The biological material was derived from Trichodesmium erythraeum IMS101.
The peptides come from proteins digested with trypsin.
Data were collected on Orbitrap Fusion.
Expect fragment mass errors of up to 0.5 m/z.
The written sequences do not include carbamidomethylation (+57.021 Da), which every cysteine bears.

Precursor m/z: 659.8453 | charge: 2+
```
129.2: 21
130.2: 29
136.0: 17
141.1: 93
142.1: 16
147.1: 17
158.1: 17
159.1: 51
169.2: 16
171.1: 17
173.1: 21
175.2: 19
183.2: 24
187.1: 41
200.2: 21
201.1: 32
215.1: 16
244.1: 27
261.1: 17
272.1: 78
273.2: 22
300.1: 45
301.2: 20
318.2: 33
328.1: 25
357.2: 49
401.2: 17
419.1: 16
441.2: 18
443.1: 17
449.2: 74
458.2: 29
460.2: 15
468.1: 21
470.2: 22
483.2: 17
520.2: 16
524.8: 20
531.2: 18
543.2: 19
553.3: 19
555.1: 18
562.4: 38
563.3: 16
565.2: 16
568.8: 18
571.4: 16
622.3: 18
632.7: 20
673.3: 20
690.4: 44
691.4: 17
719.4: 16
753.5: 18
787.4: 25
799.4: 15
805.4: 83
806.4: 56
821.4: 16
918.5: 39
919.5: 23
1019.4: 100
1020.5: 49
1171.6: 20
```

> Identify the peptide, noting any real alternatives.
- LWTIDQLMGNK (prob. 99%)

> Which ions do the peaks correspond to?
129.2 = y1-H2O; 147.1 = y1; 159.1 = W immonium; 261.1 = y2; 272.1 = a2; 300.1 = b2; 318.2 = y3; 401.2 = b3; 449.2 = y4; 562.4 = y5; 563.3 = y5 M+1; 673.3 = y6-NH3; 690.4 = y6; 691.4 = y6 M+1; 805.4 = y7; 806.4 = y7 M+1; 918.5 = y8; 919.5 = y8 M+1; 1019.4 = y9; 1020.5 = y9 M+1